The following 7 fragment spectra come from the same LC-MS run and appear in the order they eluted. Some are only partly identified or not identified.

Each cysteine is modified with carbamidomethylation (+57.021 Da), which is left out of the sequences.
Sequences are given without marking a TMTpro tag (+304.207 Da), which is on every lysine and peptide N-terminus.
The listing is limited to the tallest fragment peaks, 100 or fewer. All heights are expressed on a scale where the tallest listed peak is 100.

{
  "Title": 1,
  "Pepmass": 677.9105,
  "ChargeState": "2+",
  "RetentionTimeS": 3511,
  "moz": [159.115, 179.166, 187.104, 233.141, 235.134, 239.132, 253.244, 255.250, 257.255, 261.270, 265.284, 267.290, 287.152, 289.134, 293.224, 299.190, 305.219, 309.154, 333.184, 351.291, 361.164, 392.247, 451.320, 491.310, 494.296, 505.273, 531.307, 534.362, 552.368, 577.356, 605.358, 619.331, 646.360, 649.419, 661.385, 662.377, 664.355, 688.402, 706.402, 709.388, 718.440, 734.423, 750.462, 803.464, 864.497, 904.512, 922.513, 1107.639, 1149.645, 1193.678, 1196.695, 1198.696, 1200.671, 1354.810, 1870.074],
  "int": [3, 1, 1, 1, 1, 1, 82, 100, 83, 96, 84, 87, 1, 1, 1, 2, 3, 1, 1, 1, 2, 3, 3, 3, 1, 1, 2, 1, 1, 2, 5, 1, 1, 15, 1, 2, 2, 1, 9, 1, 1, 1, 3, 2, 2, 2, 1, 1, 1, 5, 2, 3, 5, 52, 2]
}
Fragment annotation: y1 +K = 451.320 | y2 +T = 552.368 | y3 +P = 649.419 | y4 +T = 750.462 | y5 +N = 864.497 | b1 +S = 392.247 | b2 +V = 491.310 | b3 +N = 605.358 | b4 +T = 706.402 | b5 +P = 803.464 | b6 +T = 904.512 | y2-H2O = 534.362 | b4-H2O = 688.402 | a3 = 577.356 | parent = 1354.810
Candidate peptides: {"SVNTPTK": "90%"}
Precursor neutral mass: 1353.806 Da

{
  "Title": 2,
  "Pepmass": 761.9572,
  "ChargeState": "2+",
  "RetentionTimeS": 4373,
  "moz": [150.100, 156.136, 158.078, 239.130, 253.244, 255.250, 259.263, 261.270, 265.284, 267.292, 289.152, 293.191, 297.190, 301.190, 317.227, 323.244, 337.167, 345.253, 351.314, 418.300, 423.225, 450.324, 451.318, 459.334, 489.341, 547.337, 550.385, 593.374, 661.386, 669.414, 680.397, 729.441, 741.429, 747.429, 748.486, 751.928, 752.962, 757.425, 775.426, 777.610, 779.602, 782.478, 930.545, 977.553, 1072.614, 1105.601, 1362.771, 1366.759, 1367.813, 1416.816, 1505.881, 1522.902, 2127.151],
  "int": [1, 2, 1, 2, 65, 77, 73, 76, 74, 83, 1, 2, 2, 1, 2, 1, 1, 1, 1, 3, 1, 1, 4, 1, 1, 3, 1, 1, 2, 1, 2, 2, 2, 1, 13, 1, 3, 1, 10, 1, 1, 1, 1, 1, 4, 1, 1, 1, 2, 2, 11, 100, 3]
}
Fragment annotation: y1 +K = 451.318 | y2 +V = 550.385 | y4 +PT = 748.486 | y7 +ENN = 1105.601 | b1 +I = 418.300 | b2 +E = 547.337 | b3 +N = 661.386 | b4 +N = 775.426 | b7 +PTV = 1072.614 | b4-H2O = 757.425 | a4 = 747.429 | parent-H2O^2 = 752.962 | parent = 1522.902
Candidate peptides: {"IENNPTVK": "65%", "something unlisted": "35%"}
Precursor neutral mass: 1521.900 Da

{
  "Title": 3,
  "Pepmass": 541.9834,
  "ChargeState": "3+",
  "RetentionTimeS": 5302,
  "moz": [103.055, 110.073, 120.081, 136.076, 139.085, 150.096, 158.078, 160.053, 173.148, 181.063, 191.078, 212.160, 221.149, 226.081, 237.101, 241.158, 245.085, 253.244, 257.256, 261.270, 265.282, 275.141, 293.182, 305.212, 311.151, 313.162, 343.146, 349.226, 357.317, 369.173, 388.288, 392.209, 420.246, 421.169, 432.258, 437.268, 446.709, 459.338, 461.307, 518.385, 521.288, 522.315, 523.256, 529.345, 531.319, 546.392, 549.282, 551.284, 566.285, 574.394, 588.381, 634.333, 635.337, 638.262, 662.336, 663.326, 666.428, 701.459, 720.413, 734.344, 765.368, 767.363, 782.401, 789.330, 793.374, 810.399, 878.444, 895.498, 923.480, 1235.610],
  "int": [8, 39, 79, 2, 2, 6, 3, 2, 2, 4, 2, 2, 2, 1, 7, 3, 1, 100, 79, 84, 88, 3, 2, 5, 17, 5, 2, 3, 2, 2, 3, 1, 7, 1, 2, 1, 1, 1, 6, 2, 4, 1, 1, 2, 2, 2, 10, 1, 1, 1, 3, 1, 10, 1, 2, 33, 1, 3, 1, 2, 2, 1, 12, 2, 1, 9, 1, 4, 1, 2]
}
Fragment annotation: y2 +KH = 588.381 | y3 +L = 701.459 | b1 +D = 420.246 | b2 +E = 549.282 | b3 +N = 663.326 | b4 +F = 810.399 | b5 +I = 923.480 | b4-NH3 = 793.374 | a2 = 521.288 | a3 = 635.337 | a4 = 782.401 | imm H = 110.073 | imm F = 120.081 | tag ion = 305.212
Candidate peptides: {"DENFILKH": "70%", "something unlisted": "30%"}
Precursor neutral mass: 1622.928 Da

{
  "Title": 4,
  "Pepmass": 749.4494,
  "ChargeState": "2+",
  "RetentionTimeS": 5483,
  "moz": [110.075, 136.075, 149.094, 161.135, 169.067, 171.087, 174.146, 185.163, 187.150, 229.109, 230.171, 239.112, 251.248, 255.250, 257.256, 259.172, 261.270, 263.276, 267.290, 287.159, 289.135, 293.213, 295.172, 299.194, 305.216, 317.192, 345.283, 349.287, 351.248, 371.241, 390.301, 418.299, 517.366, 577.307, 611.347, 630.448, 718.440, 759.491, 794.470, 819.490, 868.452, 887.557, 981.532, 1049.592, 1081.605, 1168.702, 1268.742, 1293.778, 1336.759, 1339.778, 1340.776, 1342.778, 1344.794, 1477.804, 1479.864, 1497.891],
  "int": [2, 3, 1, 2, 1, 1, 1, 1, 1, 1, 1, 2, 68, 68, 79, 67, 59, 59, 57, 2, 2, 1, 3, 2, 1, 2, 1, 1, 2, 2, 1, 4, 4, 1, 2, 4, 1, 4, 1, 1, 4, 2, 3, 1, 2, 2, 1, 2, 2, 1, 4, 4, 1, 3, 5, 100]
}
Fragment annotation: y2 +CK = 611.347 | y4 +EQ = 868.452 | y5 +I = 981.532 | b1 +L = 418.299 | b2 +V = 517.366 | b3 +I = 630.448 | b4 +E = 759.491 | b5 +Q = 887.557 | a1 = 390.301 | parent = 1497.891 | tag ion = 305.216
Candidate peptides: {"LVIEQCK": "55%", "something unlisted": "45%"}
Precursor neutral mass: 1496.884 Da

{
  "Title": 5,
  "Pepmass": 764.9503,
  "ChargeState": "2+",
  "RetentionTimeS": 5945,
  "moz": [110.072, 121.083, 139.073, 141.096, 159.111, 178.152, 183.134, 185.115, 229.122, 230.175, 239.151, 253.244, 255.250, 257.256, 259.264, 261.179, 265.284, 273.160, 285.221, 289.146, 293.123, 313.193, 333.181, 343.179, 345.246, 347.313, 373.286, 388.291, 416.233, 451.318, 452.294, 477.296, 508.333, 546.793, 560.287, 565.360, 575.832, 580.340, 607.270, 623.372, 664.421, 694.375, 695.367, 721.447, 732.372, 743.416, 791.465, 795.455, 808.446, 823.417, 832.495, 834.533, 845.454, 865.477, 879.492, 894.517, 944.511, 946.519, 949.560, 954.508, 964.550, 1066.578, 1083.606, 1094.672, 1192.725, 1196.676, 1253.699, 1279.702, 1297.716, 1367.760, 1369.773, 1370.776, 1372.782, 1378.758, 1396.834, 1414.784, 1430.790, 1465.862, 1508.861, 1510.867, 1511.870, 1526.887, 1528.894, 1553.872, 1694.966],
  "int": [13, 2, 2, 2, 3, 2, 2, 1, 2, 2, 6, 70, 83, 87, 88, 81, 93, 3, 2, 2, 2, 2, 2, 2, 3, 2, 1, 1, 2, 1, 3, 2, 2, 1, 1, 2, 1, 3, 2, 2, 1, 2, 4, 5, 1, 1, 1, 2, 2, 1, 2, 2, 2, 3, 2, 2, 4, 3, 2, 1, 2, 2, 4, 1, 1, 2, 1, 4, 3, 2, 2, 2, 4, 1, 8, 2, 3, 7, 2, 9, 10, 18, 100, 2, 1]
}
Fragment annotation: y2 +KN = 565.360 | y3 +V = 664.421 | y4 +G = 721.447 | y5 +L = 834.533 | y6 +D = 949.560 | b2 +FQ = 580.340 | b3 +D = 695.367 | b4 +L = 808.446 | b5 +G = 865.477 | b6 +V = 964.550 | b7 +K = 1396.834 | b6-H2O = 946.519 | parent = 1528.894
Candidate peptides: {"FQDLGVKN": "85%", "something unlisted": "15%"}
Precursor neutral mass: 1527.886 Da

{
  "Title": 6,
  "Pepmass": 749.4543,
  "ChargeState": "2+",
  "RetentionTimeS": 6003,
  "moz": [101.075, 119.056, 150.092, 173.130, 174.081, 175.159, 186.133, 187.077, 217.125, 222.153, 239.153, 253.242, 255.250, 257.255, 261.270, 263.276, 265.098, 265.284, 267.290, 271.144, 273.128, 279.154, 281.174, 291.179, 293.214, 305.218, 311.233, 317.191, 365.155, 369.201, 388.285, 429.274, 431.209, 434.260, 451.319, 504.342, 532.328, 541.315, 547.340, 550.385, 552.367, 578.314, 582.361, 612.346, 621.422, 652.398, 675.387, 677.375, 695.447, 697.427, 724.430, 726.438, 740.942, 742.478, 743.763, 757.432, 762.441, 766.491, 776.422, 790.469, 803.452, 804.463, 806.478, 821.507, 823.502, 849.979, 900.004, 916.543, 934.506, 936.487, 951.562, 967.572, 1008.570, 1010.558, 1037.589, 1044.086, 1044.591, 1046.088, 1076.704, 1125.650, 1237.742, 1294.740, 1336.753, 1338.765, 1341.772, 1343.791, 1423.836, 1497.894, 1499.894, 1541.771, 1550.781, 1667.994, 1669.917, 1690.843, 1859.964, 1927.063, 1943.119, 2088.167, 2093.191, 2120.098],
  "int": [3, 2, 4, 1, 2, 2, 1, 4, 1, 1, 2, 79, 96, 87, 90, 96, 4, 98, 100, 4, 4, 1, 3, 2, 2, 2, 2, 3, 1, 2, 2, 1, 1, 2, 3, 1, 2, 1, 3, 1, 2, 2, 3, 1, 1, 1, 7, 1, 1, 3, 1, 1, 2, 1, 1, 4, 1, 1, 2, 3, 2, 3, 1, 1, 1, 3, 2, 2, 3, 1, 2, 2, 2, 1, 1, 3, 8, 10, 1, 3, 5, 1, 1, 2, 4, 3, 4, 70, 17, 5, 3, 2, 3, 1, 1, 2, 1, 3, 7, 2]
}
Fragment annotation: y1 +K = 451.319 | y2 +M = 582.361 | y3 +I = 695.447 | y4 +Q = 823.502 | y5 +Q = 951.562 | b1 +E = 434.260 | b2 +L = 547.340 | b4 +QQ = 803.452 | b5 +I = 916.543 | y4-NH3 = 806.478 | parent-NH3^2 = 740.942 | parent = 1497.894
Candidate peptides: {"ELQQIMK": "40%", "EIQQIMK": "40%", "something unlisted": "20%"}
Mass alone cannot separate the I and L versions.
Precursor neutral mass: 1496.894 Da

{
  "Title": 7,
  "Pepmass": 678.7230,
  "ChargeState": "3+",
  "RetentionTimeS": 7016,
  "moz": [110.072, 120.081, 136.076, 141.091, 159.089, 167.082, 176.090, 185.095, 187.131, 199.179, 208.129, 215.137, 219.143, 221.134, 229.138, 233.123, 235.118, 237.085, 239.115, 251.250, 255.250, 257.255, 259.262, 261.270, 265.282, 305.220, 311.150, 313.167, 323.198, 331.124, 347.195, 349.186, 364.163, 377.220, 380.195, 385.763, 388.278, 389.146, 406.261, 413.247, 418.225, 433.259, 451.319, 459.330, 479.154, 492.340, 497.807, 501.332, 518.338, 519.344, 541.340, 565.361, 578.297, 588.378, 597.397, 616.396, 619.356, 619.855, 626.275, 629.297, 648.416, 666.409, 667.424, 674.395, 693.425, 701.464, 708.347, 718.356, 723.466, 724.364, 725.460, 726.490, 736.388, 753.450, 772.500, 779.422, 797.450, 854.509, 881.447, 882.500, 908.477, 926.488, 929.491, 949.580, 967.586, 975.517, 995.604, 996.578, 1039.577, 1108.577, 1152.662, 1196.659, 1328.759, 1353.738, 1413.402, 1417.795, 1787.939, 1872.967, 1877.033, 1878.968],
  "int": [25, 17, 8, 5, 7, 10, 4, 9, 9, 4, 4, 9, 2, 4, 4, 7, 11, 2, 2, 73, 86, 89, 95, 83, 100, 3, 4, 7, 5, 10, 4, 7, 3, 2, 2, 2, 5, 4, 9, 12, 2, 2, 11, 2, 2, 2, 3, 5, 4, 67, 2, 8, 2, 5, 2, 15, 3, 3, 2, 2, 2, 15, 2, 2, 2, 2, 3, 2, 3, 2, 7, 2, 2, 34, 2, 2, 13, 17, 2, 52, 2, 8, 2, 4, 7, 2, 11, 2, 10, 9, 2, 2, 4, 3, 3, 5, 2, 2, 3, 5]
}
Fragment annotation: y1 +K = 451.319 | y2 +N = 565.361 | y3 +T = 666.409 | y4 +M = 797.450 | y5 +E = 926.488 | y6 +L = 1039.577 | y7 +I = 1152.662 | b1 +T = 406.261 | b2 +L = 519.344 | b3 +P = 616.396 | b4 +H = 753.450 | b5 +E = 882.500 | b8^2 +ILE = 619.356 | y5-H2O = 908.477 | b2-H2O = 501.332 | a4 = 725.460 | a5 = 854.509 | int(PHE) = 364.163 | int(HEI) = 380.195 | imm H = 110.072 | b8^2 13C = 619.855
Candidate peptides: {"TLPHEILEMTNK": "99%"}
Precursor neutral mass: 2033.147 Da

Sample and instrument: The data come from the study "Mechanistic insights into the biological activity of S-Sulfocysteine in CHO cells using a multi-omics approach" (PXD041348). Sample organism: Cricetulus griseus. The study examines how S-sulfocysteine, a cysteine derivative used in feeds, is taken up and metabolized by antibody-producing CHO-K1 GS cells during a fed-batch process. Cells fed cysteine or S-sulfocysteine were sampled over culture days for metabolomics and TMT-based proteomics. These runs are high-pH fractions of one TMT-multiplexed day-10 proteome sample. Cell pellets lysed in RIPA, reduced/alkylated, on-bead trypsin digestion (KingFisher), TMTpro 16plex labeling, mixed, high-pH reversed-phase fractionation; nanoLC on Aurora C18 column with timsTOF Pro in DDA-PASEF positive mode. Experimental condition: run type: fraction series; strain: CHO-K1 GS; material: cells; extract: tryptic peptides, high pH reversed-phase fraction; fraction: fraction 3. The enzyme used for digestion was trypsin. Which instrument? timsTOF Pro.